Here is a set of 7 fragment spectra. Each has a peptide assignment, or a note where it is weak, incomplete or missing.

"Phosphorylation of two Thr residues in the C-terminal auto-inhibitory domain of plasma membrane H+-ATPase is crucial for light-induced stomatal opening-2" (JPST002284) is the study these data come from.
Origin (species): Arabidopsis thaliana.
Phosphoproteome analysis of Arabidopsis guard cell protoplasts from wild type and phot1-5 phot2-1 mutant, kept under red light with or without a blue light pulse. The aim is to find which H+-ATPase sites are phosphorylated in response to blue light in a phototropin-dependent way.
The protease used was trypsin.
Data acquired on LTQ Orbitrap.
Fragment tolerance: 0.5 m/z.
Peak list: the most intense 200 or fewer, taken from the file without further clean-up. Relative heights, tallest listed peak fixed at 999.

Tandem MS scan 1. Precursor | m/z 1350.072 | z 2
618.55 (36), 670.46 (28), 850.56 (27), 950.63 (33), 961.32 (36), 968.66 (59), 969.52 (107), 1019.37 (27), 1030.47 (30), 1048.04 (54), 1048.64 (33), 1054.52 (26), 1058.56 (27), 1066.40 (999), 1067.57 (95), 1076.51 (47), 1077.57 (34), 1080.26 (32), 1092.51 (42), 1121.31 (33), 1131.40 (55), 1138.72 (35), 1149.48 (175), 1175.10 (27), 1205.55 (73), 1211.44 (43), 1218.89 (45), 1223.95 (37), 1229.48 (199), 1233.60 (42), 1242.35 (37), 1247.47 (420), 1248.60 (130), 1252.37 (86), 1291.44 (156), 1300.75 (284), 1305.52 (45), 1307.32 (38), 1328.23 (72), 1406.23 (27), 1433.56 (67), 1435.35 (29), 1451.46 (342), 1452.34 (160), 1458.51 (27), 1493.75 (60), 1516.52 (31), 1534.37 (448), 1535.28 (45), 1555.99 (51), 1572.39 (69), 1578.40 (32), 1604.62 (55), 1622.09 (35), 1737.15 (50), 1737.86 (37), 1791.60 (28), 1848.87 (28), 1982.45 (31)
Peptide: FEELEAIEDEFVT[+79.9663]PPSS[+79.9663]PTSSVK selected as M+1 - low / FEELEAIEDEFVT[+79.9663]PPS[+79.9663]SPTSSVK selected as M+1 - very low / FEELEAIEDEFVT[+79.9663]PPSSPTSS[+79.9663]VK selected as M+1 - very low / FEELEAIEDEFVT[+79.9663]PPSSPTS[+79.9663]SVK selected as M+1 - very low
The site of the modification is ambiguous.
Annotated peaks, taking the likeliest candidate:
618.55,y6
961.32,b8
968.66,y10-H3PO4
969.52,y9
1058.56,b9-H2O
1066.40,y10
1067.57,y10 isotope
1076.51,b9
1077.57,b9 isotope
1149.48,y11-H3PO4
1205.55,b10
1229.48,y11-H2O
1247.47,y11
1300.75,precursor-H3PO4^2+
1433.56,b12-H2O
1451.46,b12
1452.34,b12 isotope
1493.75,y13
1737.86,y15
1848.87,y16-H2O

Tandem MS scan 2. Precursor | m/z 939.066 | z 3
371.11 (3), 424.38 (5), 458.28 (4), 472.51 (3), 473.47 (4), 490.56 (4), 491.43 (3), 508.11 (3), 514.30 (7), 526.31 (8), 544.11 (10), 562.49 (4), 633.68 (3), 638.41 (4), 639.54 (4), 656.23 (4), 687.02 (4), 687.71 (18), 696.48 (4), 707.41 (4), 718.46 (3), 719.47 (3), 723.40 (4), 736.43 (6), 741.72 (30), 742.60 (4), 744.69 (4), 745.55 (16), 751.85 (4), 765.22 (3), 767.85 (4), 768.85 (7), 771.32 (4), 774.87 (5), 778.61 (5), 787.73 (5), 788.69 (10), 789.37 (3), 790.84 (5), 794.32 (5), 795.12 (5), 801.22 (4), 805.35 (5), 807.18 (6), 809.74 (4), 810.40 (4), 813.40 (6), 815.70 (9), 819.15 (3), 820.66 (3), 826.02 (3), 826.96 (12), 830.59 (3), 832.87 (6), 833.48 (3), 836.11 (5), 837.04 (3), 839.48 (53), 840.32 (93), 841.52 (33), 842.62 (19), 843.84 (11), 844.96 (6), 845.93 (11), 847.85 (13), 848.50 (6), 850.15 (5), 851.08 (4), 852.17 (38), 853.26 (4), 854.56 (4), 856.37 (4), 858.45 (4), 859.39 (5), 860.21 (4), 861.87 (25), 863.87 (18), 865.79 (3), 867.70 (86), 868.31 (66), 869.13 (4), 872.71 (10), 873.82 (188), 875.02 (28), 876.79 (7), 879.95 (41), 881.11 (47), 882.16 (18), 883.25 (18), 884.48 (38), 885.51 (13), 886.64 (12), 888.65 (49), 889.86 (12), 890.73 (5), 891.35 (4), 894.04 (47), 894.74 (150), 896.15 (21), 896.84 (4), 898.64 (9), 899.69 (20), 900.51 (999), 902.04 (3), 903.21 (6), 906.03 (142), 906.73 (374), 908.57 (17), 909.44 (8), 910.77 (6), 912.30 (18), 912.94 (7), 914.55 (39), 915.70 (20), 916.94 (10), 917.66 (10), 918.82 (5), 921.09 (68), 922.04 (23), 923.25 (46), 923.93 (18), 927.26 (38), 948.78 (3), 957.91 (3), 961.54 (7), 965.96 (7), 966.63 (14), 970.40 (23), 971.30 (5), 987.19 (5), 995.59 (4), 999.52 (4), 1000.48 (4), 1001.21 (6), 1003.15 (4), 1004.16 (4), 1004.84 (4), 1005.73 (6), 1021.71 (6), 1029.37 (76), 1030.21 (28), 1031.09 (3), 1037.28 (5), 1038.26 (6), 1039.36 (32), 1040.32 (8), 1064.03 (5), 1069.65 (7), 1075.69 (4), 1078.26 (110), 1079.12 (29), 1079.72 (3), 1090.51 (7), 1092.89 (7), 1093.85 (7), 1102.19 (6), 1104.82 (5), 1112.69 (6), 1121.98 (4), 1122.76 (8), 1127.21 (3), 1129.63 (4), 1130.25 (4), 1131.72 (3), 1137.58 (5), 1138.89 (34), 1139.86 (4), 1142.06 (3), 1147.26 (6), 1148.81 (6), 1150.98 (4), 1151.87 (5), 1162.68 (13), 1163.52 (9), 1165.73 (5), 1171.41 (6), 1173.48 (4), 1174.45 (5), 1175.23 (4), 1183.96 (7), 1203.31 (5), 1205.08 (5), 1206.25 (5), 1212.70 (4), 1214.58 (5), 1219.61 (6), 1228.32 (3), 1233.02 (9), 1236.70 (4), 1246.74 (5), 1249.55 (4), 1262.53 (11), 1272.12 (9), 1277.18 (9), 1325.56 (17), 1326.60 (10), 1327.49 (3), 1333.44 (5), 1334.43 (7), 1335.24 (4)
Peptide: S[+79.9663]SSGSSSPGRS[+79.9663]PVRYYDEQIYGFK selected as M+1 - very low / SS[+79.9663]SGSSSPGRS[+79.9663]PVRYYDEQIYGFK selected as M+1 - very low / SSS[+79.9663]GSSSPGRS[+79.9663]PVRYYDEQIYGFK selected as M+1 - very low / SSSGSSS[+79.9663]PGRS[+79.9663]PVRYYDEQIYGFK selected as M+1 - very low
The site of the modification is ambiguous.
Annotated peaks, taking the likeliest candidate:
839.48,y13^2+
873.82,y14-H3PO4^2+
884.48,y7
885.51,y7 isotope
906.03,precursor-H3PO4^3+
923.25,y14^2+
970.40,b10
971.30,b10 isotope
1039.36,b11-H3PO4
1040.32,b11-H3PO4 isotope
1078.26,y17^2+

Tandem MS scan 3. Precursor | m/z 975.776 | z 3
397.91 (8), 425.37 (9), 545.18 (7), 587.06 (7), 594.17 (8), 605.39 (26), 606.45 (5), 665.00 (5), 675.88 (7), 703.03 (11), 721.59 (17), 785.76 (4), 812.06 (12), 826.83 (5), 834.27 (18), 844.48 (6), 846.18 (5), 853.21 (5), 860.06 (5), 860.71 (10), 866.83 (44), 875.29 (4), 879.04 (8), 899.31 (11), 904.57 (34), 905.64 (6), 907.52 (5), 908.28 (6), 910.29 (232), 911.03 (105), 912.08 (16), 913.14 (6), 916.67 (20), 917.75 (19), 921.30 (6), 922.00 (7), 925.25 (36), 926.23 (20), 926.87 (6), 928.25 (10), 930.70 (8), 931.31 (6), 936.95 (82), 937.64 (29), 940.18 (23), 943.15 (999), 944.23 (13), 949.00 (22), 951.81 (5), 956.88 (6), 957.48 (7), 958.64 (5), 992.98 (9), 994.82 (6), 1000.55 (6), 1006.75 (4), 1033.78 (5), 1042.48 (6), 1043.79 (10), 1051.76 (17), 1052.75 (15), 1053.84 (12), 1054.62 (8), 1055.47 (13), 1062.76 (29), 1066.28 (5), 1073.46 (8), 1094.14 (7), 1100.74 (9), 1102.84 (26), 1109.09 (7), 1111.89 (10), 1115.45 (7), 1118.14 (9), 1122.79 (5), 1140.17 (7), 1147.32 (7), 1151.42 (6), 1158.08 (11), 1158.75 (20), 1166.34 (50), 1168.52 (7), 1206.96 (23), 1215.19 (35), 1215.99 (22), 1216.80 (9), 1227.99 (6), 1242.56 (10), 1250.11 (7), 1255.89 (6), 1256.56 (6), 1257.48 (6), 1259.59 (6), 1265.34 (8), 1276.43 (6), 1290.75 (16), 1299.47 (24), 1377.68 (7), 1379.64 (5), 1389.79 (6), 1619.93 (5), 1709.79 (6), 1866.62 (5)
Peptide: TQS[+79.9663]VNDDEEALKWAAIEKLPTYS[+79.9663]R selected as M+1 - low / T[+79.9663]QSVNDDEEALKWAAIEKLPTYS[+79.9663]R selected as M+1 - very low / TQS[+79.9663]VNDDEEALKWAAIEKLPT[+79.9663]YSR selected as M+1 - very low / T[+79.9663]QSVNDDEEALKWAAIEKLPT[+79.9663]YSR selected as M+1 - very low
The site of the modification is ambiguous.
Annotated peaks, taking the likeliest candidate:
605.39,y5-H3PO4
606.45,y5-H3PO4 isotope
943.15,precursor-H3PO4^3+
1062.76,b19-H3PO4^2+
1166.34,y20-H3PO4^2+
1215.19,y20^2+
1299.47,y22-H3PO4^2+

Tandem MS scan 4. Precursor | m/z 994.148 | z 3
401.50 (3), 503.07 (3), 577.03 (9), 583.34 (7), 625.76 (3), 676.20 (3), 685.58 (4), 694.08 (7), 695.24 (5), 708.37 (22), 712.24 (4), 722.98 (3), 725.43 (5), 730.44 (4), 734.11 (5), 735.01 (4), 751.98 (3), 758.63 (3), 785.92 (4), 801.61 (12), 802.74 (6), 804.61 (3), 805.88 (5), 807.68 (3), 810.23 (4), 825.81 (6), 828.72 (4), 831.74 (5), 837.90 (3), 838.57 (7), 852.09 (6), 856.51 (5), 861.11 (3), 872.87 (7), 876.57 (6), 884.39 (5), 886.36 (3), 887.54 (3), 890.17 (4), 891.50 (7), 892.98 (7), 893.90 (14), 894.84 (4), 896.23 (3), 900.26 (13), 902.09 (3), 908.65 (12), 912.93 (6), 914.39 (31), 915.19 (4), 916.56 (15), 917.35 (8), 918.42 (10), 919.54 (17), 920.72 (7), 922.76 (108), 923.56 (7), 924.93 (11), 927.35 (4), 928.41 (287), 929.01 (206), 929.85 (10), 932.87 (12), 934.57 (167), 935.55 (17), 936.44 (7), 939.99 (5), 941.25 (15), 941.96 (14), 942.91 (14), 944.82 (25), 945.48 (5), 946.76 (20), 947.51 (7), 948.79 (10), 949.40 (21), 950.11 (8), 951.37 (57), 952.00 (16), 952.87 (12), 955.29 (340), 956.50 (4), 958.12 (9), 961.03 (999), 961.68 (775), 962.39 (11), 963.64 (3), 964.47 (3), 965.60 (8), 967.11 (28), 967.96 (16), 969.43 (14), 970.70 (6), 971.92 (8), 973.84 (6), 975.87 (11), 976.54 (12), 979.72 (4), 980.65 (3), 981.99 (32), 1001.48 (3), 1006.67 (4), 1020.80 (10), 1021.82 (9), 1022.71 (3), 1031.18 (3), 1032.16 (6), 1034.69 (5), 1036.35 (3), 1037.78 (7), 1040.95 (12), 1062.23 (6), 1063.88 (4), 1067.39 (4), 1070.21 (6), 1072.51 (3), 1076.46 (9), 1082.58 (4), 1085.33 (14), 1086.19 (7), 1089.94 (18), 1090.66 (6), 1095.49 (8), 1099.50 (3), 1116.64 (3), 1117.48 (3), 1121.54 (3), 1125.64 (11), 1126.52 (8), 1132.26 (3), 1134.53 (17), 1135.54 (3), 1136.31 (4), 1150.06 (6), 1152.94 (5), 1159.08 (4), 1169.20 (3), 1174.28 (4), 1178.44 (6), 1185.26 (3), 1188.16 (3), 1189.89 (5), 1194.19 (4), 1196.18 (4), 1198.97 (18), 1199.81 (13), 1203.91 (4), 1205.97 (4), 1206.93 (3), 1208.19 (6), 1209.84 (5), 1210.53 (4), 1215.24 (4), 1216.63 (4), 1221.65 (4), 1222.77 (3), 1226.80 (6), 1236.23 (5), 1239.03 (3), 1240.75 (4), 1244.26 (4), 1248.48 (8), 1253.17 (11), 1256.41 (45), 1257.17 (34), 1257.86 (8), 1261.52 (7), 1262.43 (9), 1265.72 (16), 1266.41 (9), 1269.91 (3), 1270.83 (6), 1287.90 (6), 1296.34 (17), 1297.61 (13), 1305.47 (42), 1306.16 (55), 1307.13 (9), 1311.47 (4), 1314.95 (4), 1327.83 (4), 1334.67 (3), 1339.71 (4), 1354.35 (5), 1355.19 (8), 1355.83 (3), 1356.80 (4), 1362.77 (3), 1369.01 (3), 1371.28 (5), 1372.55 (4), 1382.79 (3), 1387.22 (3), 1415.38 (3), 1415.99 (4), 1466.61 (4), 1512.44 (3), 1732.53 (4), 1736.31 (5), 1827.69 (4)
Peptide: LRVVYVAPPRPPS[+79.9663]PVREGSEEGSS[+79.9663]PR selected as M+2 - low / LRVVYVAPPRPPS[+79.9663]PVREGSEEGS[+79.9663]SPR selected as M+2 - very low / LRVVYVAPPRPPSPVREGS[+79.9663]EEGSS[+79.9663]PR selected as M+2 - very low
The site of the modification is ambiguous.
Annotated peaks, taking the likeliest candidate:
708.37,b13-H3PO4^2+
914.39,y16^2+
928.41,y8
961.03,precursor-H3PO4^3+

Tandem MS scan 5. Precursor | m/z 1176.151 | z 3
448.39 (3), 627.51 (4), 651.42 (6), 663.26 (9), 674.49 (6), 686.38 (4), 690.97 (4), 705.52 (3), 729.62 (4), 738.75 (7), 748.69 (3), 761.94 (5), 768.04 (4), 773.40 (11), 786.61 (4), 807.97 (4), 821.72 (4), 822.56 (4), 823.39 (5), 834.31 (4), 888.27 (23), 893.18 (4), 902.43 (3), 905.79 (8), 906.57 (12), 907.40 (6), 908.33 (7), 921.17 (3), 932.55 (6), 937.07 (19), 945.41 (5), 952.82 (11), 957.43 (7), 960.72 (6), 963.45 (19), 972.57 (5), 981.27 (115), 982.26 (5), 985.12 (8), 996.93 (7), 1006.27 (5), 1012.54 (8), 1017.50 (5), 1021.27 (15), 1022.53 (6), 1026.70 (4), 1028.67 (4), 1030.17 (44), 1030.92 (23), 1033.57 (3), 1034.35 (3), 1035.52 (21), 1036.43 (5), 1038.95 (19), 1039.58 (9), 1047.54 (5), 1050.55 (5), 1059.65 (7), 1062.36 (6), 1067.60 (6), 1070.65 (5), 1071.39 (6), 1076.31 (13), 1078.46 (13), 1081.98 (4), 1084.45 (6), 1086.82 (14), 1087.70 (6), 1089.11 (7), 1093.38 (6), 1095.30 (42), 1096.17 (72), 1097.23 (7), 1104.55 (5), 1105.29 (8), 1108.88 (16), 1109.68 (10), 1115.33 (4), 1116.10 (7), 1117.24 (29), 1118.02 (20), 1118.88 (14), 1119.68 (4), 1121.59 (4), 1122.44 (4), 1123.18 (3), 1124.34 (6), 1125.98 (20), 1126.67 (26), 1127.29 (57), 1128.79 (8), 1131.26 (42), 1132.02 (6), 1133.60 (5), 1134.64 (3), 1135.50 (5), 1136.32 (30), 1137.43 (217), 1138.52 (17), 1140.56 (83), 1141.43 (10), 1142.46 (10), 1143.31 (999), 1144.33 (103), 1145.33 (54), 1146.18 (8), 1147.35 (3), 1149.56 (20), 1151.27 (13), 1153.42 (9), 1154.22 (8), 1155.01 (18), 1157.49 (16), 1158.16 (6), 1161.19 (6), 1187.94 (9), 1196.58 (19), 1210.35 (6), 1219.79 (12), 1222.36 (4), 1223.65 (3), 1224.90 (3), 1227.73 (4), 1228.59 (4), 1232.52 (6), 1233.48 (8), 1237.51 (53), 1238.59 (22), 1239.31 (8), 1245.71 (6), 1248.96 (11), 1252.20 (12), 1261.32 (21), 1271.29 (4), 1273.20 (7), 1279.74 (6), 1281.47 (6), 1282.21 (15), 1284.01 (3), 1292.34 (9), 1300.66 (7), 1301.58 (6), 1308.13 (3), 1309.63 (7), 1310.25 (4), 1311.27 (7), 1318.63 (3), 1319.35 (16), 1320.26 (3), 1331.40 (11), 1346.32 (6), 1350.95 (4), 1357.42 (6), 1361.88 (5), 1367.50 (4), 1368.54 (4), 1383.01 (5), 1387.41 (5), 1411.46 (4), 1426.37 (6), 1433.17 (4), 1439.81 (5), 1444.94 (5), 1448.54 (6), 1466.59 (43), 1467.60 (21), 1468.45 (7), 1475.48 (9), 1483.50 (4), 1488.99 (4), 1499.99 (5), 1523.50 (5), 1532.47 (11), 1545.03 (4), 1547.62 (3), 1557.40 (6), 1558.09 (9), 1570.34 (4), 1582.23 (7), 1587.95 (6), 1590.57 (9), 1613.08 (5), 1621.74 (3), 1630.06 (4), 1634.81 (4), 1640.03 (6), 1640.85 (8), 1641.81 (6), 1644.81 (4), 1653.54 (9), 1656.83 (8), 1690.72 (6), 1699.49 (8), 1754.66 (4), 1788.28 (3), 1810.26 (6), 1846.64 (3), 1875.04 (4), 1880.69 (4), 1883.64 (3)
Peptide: ALESMMKDESDGGDGETES[+79.9663]Q[+0.9840]RLDEEEQTVTK selected as M+1 - fairly high
Annotated peaks:
981.27,y17-H3PO4^2+
1030.92,y17^2+
1035.52,b9
1036.43,b9 isotope
1096.17,y20-H3PO4^2+
1127.29,b30^3+
1143.31,precursor-H3PO4^3+
1237.51,b11
1238.59,b11 isotope
1466.59,b14
1467.60,b14 isotope

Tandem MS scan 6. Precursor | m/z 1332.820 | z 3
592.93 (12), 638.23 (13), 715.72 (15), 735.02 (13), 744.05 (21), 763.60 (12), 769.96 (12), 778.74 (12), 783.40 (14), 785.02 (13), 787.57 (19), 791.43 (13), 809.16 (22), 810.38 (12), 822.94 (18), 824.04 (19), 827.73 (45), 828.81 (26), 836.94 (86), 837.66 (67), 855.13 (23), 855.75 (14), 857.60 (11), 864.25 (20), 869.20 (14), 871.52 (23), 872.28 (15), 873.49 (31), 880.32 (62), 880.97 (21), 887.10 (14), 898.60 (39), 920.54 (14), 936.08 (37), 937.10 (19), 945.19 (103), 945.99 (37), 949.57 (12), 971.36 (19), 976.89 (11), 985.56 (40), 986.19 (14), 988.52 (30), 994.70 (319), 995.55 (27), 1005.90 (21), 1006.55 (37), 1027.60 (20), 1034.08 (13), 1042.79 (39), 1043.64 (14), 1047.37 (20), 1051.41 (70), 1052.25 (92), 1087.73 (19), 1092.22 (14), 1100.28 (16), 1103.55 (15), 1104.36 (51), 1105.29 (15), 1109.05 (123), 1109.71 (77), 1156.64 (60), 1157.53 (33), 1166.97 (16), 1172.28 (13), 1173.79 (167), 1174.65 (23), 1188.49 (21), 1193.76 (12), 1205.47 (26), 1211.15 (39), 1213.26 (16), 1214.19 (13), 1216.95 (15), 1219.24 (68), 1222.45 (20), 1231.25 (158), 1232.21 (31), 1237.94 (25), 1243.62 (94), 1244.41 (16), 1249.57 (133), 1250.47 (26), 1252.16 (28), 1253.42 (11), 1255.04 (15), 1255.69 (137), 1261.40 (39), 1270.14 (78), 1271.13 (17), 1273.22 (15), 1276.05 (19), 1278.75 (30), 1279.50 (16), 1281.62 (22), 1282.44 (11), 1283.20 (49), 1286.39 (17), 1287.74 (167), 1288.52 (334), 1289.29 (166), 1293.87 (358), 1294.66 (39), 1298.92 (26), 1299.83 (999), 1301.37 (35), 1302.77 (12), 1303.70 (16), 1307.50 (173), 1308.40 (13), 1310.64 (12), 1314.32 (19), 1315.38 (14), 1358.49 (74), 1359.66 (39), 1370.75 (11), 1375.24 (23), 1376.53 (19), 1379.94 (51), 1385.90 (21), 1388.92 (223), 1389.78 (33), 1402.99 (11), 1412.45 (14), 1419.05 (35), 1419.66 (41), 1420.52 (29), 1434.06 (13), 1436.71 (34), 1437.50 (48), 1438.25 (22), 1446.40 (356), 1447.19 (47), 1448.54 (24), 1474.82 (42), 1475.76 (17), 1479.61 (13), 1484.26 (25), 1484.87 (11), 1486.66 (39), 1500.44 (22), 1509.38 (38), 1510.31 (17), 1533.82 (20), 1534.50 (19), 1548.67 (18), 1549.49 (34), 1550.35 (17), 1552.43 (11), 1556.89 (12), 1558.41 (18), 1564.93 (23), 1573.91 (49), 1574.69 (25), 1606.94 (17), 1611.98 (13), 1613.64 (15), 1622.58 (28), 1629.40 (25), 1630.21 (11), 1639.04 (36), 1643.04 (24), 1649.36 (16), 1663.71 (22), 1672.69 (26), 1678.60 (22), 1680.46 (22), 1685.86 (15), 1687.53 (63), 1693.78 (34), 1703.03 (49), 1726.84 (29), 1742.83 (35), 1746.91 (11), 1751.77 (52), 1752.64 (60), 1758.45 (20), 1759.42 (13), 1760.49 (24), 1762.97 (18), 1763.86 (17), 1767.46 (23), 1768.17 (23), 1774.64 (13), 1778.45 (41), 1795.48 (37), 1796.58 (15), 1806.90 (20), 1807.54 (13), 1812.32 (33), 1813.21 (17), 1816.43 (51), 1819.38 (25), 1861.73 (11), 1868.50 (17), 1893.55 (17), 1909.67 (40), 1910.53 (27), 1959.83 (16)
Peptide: LEEGPKEDEESDKSVSEVNDEDDAEDGS[+79.9663]EEEEDDD selected as M+2 - medium / LEEGPKEDEESDKSVSEVN[+0.9840]DEDDAEDGS[+79.9663]EEEEDDD selected as M+1 - very low
The extra dalton could be deamidation or an isotope peak.
Annotated peaks, taking the likeliest candidate:
836.94,b15^2+
945.19,b17^2+
994.70,b18^2+
1104.36,y9
1105.29,y9 isotope
1109.05,b20^2+
1173.79,b21^2+
1219.24,y10
1231.25,b22^2+
1243.62,b11
1249.57,b33^3+
1288.52,b23^2+
1299.83,precursor-H3PO4^3+
1358.49,b12
1359.66,b12 isotope
1388.92,b25^2+
1446.40,b26^2+
1486.66,b13
1672.69,b15
1680.46,y15-H3PO4
1778.45,y15
1795.48,y16-H3PO4
1796.58,y16-H3PO4 isotope

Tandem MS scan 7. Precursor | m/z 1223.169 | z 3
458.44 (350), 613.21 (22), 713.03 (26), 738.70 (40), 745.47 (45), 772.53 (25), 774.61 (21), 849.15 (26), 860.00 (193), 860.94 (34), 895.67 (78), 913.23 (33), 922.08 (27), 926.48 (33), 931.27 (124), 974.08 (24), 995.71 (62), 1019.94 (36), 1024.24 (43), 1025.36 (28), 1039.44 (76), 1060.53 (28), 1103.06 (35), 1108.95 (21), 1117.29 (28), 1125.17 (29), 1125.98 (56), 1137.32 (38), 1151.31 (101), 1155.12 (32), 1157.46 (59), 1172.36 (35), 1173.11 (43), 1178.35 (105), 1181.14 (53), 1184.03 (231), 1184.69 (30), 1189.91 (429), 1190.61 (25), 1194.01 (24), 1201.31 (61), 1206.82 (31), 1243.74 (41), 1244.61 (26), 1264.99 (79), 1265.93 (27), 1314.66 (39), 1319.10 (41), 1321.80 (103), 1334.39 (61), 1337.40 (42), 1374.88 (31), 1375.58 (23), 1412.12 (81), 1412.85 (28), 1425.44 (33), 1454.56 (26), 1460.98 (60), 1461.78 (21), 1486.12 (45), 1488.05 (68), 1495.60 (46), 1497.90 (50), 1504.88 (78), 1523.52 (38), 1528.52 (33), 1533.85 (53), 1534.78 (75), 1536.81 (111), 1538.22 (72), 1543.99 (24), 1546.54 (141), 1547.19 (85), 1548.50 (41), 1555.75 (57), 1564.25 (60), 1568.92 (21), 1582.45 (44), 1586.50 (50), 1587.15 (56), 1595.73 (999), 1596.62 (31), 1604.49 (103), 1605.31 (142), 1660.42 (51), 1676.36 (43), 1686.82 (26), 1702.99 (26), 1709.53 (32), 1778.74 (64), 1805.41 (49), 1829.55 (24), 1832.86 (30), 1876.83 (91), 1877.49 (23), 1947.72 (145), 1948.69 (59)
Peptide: WS[+79.9663]PLDESELS[+79.9663]QDEEAADQTGQEEDASTVPLTK selected as M+2 - medium / WSPLDES[+79.9663]ELS[+79.9663]QDEEAADQTGQEEDASTVPLTK selected as M+2 - very low
The site of the modification is ambiguous.
Annotated peaks, taking the likeliest candidate:
458.44,y4
745.47,y7
860.00,y16^2+
926.48,b8-H3PO4
931.27,y18^2+
995.71,y19^2+
1319.10,b23-H3PO4^2+
1321.80,y24^2+
1337.40,y25-H3PO4^2+
1374.88,y13
1412.12,b25-H3PO4^2+
1546.54,b27-H2O^2+
1595.73,b28-H2O^2+
1604.49,b29-H3PO4^2+
1778.74,b15-H3PO4
1876.83,b15
1947.72,b16
1948.69,b16 isotope